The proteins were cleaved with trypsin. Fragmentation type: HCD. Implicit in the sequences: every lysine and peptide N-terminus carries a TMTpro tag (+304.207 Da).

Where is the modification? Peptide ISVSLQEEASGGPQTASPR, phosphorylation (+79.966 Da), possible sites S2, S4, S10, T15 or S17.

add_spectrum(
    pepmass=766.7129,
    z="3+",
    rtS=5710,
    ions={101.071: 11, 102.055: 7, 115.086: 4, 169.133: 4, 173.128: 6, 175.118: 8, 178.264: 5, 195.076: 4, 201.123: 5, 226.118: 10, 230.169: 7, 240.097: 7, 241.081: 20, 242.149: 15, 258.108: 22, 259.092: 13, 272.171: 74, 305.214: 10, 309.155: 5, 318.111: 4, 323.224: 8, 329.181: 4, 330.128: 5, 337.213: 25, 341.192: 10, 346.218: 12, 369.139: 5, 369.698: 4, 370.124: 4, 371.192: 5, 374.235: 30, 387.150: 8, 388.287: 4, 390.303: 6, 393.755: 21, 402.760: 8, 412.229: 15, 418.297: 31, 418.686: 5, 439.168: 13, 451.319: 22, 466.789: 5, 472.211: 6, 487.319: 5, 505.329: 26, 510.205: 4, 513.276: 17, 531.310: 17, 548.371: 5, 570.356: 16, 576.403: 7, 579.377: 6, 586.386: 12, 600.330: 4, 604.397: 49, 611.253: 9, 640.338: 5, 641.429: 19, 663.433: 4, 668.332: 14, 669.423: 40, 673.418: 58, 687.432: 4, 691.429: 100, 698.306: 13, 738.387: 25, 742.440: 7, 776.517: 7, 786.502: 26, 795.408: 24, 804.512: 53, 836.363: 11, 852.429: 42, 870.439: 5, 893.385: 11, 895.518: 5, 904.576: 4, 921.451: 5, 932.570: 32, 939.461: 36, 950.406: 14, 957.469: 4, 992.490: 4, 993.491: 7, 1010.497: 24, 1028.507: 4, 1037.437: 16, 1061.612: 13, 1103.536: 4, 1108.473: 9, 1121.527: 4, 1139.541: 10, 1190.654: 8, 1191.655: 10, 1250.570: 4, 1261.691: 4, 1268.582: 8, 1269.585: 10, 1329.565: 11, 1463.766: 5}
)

Ion(s) y3 at 439.168 and y4 at 510.205: match for S17, no match for T15. ion(s): y3 at 439.168, y7 at 836.363 and y9 at 950.406 | fits: S17 | does not fit: S10. A modification at S17 accounts for b4 at 691.429, b5 at 804.512 and b6 at 932.570, whereas one at S4 does not. site: S17 | peptide: ISVSLQEEASGGPQTAS(ph)PR.

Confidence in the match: almost certain, 99%
Fragment ions: 691.429 = b4 | 272.171 = y2 | 673.418 = b4-18 | 804.512 = b5 | 604.397 = b3 | 852.429 = y9-98 | 939.461 = y10-98 | 932.570 = b6 | 418.297 = b1 | 505.329 = b2 | 786.502 = b5-18 | 738.387 = y7-98 | 1010.497 = y11-98 | 795.408 = y8-98 | 258.108 = internal QE | 241.081 = internal EE-18 | 513.276 = y5-98 | 1037.437 = y10 | 412.229 = y4-98 | 242.149 = internal LQ | 950.406 = y9 | 1061.612 = b7 | 439.168 = y3 | 259.092 = internal EE | 586.386 = b3-18 | 836.363 = y7 | 893.385 = y8 | 101.071 = immonium Q | 341.192 = y3-98 | 305.214 = tag ion | 1139.541 = y12-98 | 1269.585 = y13-98 isotope | 1191.655 = b8 isotope | 226.118 = internal PQ | 1108.473 = y11 | 611.253 = y5 | 175.118 = y1 | 1190.654 = b8 | 387.150 = internal QEE | 1268.582 = y13-98 | 102.055 = immonium E | 240.097 = internal QE-18 | 576.403 = a3 | 776.517 = a5 | 173.128 = internal SL-28 | 390.303 = a1 | 369.139 = internal QEE-18 | 487.319 = b2-18 | 201.123 = internal SL | 418.686 = y7^2+ | 330.128 = internal EEA | 371.192 = internal LQE | 329.181 = internal SLQ | 1261.691 = b9 | 904.576 = a6 | 510.205 = y4 | 369.698 = y7-98^2+ | 663.433 = a4